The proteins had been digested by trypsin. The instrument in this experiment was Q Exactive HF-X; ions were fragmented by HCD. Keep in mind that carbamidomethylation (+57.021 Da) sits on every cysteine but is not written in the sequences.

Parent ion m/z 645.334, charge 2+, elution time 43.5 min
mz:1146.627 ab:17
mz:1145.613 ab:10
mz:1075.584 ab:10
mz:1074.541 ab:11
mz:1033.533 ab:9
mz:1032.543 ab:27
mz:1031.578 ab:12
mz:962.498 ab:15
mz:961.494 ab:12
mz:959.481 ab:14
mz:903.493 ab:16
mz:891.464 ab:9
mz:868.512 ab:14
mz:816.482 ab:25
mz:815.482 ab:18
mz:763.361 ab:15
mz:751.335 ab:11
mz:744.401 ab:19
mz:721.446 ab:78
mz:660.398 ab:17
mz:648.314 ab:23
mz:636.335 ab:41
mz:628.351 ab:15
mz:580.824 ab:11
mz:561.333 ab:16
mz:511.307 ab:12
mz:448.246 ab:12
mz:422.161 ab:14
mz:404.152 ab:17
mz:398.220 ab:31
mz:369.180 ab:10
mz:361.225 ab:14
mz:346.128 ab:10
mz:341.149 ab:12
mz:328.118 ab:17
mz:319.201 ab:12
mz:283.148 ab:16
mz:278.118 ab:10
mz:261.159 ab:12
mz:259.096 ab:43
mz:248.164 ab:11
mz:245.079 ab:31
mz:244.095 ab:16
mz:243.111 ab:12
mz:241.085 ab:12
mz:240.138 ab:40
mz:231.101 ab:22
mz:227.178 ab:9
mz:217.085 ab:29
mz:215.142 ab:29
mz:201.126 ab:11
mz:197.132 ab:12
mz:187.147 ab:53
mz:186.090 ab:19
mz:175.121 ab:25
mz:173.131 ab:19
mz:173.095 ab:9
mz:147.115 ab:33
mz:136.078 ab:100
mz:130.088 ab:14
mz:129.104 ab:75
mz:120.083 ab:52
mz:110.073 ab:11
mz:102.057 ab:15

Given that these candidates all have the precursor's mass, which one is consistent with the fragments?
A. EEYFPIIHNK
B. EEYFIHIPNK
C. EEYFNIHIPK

Answer: A (EEYFPIIHNK). Matched b and y ion counts: 10 for A, 8 for B and 7 for C.

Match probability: 0.90
Labelled peaks: y1 at 147.115; y2 at 261.159; y3 at 398.220; y4 at 511.307; y6 at 721.446; y6²⁺ at 361.225; y7 at 868.512; y8 at 1031.578; b2 at 259.096; b3 at 422.161; y1-H2O at 129.104; y1-NH3 at 130.088; b2-H2O at 241.085; b3-H2O at 404.152; a1 at 102.057; a2 at 231.101; precursor-H2O²⁺ at 636.335; imm(H) at 110.073; imm(F) at 120.083; imm(Y) at 136.078